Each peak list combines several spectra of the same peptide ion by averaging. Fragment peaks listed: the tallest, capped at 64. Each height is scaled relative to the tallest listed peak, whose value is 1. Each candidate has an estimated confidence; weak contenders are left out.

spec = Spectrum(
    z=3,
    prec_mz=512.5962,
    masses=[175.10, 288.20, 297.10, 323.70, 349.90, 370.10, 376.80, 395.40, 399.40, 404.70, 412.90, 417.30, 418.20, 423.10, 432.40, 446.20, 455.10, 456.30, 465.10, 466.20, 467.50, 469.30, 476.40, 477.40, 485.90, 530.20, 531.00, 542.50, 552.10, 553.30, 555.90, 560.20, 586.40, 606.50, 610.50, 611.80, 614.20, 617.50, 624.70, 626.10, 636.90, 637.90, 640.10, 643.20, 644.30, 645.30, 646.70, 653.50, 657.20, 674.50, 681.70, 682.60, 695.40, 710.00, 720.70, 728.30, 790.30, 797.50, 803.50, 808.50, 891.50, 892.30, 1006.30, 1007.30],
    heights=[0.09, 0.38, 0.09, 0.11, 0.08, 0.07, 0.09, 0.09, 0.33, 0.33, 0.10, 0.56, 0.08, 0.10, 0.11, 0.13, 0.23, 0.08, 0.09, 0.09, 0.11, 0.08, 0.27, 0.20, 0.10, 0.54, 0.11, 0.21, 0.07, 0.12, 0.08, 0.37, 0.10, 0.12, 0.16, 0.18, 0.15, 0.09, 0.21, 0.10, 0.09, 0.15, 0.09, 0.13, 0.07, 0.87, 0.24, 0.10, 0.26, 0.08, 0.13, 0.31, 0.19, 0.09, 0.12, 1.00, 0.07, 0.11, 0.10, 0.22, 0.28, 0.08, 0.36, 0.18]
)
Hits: {"FPPLSDAYDLELR": 0.99}
Modified residues: none
Chemical formula: C71H106N16O22
Theoretical neutral mass: 1534.7668 Da
Explained intensity: 54%
Backbone bonds with an ion: 9 of 12
Taxon: Schizosaccharomyces pombe
Labelled peaks: 175.10 is y1; 288.20 is y2; 404.70 is y6 2+; 417.30 is y3; 418.20 is y3 isotope; 446.20 is b8 2+; 455.10 is b4; 456.30 is b4 isotope; 530.20 is y4; 560.20 is b10 2+; 624.70 is b11 2+; 645.30 is y5; 646.70 is y11 2+; 657.20 is b6; 728.30 is b7; 790.30 is y6-H2O; 808.50 is y6; 891.50 is b8; 1006.30 is b9; 1007.30 is b9 isotope

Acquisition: Sample species: Schizosaccharomyces pombe. The fragmentation method was CID. Fragment masses are of low resolution, good to about 0.5 m/z.